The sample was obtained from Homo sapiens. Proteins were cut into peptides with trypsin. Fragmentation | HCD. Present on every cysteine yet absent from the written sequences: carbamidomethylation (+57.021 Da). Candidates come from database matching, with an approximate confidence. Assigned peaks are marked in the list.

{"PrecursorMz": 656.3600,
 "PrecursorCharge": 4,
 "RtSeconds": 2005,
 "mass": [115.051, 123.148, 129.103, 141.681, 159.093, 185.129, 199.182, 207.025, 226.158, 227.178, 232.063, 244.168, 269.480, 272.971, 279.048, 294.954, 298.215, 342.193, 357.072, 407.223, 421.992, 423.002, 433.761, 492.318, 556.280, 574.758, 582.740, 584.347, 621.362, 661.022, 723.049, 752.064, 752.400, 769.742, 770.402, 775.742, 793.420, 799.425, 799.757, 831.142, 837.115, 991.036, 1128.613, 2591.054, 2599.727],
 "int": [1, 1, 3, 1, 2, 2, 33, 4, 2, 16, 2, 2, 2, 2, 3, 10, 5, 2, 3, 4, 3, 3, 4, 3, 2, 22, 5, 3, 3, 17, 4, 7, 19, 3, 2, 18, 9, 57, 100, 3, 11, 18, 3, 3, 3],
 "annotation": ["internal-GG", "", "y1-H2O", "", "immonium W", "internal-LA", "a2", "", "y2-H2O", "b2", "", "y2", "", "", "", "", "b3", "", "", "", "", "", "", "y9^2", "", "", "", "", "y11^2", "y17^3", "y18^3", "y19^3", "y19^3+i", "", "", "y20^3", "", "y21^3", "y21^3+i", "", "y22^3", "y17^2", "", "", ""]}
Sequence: ILAASWPQNREDEEKQKLKGGPK, 90%
Mods: none; Error: +7.0 ppm; Bond coverage: 9 of 22; Precursor neutral mass: 2621.411 Da; Residues whose order the peaks leave open: P7-D12, K15-G21, P22-K23